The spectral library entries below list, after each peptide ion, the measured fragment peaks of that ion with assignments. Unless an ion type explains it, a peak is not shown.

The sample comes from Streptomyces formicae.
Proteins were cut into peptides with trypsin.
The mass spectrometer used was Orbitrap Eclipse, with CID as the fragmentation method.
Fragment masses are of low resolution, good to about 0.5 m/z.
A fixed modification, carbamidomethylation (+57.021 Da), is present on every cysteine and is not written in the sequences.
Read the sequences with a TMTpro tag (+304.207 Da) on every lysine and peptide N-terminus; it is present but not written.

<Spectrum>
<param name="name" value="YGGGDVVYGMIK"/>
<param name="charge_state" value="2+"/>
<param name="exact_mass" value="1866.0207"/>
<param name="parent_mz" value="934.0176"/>
<mz>440.29 451.31 468.24 525.34 564.42 582.28 639.41 695.45 752.47 753.48 754.38 755.28 825.43 853.45 854.43 915.55 916.52 924.96 952.53 953.43 1014.61 1015.62 1113.68 1114.66 1115.54 1116.49 1172.60 1210.65 1275.66 1285.72 1303.65 1304.55 1342.71 1388.68 1399.76 1416.73 1417.74</mz>
<ab>10 67 29 11 32 5 8 14 77 11 95 11 2 66 10 87 15 14 83 9 51 4 75 16 67 11 24 3 8 10 57 11 20 6 66 100 17</ab>
<assignment>"a1" "y1" "b1" "b2" "y2" "b3" "b4" "y3" "y4" "y4 13C" "b5" "b5 13C" "a6" "b6" "b6 13C" "y5" "y5 13C" "prec-H2O^2" "b7" "b7 13C" "y6" "y6 13C" "y7" "y7 13C" "b8" "b8 13C" "b9" "y8-H2O" "a10" "y9" "b10" "b10 13C" "y10" "a11" "y11" "b11" "b11 13C"</assignment>
</Spectrum>
How sure: 99%